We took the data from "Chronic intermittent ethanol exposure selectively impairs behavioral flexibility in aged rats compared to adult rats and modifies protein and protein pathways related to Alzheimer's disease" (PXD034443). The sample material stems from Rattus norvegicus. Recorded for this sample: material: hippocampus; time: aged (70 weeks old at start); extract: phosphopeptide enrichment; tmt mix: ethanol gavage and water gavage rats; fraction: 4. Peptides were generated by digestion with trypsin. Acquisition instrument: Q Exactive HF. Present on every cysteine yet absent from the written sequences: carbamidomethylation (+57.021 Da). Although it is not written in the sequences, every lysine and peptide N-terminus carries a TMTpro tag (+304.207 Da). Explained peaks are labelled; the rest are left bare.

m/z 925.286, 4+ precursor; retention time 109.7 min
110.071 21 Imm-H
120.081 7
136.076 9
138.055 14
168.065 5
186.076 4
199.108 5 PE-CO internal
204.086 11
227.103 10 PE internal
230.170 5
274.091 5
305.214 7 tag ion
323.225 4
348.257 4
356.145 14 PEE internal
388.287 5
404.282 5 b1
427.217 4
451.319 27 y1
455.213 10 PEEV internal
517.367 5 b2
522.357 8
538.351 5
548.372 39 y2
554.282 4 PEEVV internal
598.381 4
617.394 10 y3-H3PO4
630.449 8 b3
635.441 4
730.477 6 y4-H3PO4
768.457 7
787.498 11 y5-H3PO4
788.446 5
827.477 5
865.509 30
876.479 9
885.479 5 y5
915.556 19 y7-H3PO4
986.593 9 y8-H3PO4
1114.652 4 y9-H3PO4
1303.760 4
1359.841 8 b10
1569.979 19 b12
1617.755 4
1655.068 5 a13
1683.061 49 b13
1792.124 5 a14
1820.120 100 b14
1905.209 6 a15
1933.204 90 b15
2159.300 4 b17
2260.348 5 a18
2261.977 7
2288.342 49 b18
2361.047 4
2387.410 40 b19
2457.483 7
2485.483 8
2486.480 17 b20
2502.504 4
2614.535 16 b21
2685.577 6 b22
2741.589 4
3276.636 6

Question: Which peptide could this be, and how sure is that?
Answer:
  VILPPRPGPQPLIHIPEEVVQAGAGLS(+79.97)PK: 0.99

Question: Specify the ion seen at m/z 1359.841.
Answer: mz=1359.841; ion=b10; description=the first 10 residues (VILPPRPGPQ), charge 1+

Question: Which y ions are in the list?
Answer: y1, y2 and y5.